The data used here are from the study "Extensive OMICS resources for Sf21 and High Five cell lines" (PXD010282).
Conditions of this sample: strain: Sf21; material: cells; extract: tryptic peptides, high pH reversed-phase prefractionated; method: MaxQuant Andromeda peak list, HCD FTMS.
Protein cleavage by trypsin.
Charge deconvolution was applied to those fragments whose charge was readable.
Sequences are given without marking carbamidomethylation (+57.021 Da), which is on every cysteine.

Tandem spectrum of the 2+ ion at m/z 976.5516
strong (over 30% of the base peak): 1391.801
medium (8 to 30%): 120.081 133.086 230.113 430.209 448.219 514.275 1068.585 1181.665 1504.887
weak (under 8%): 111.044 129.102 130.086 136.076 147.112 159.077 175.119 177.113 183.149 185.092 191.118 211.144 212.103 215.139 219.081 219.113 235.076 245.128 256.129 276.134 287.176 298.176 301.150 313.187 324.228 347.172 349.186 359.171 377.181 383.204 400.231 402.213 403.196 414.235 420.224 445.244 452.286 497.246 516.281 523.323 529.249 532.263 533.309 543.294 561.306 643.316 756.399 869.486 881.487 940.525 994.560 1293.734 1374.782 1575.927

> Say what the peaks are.
175.119 y1+, 400.231 y3+, 514.275 y4+, 643.316 y5+, 756.399 y6+, 869.486 y7+, 940.525 y8+, 1068.585 y9+, 1181.665 y10+, 1391.801 y12+, 1504.887 y13+, 1575.927 y14+, 159.077 b2+, 230.113 b3+, 377.181 b4+, 448.219 b5+, 561.306 b6+, 383.204 y3-NH3+, 497.246 y4-NH3+, 1374.782 y12-NH3+, 212.103 b3-H2O+, 359.171 b4-H2O+, 430.209 b5-H2O+, 543.294 b6-H2O+, 349.186 a4+, 420.224 a5+, 533.309 a6+, 183.149 internal LP-CO, 191.118 internal AF-CO, 211.144 internal LP, 219.113 internal AF, 276.134 internal GAF, 313.187 internal LQA, 324.228 internal LPI, 347.172 internal GAFA, 452.286 internal PILQ, 523.323 internal PILQA, 120.081 immonium F

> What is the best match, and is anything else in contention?
TGAFALPILQALLENPQR
Probability correct: 99%

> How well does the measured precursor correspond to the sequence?
Error in ppm: -0.2 (calculated m/z 976.5518).

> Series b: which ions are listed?
b2, b3, b4, b5 and b6.

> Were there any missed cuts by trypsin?
Zero.